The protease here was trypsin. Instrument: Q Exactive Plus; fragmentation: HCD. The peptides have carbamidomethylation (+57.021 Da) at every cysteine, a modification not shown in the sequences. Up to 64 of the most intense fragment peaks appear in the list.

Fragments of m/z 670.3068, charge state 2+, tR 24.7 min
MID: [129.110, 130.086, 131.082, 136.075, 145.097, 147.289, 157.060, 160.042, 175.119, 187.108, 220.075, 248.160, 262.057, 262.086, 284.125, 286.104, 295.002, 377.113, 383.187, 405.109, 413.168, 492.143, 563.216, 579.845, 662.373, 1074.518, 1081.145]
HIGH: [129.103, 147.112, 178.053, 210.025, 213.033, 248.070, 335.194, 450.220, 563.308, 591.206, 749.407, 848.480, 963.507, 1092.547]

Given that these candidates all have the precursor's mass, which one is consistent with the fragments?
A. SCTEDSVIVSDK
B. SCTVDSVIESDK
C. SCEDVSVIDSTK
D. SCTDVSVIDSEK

C, i.e. SCEDVSVIDSTK. The matched b and y ions number 3 for A, 4 for B, 14 for C and 4 for D.

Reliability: firm, 99%
Peak assignments: 248.070 b2 | 749.407 y7 | 1092.547 y10 | 129.103 y1-H2O | 963.507 y9 | 563.308 y5 | 450.220 y4 | 147.112 y1 | 335.194 y3 | 848.480 y8 | 591.206 b5 | 187.108 int. VS | 563.216 a5 | 492.143 b4 | 130.086 y1-NH3 | 377.113 b3 | 220.075 a2 | 248.160 y2 | 405.109 int. CED | 662.373 y6 | 1074.518 y10-H2O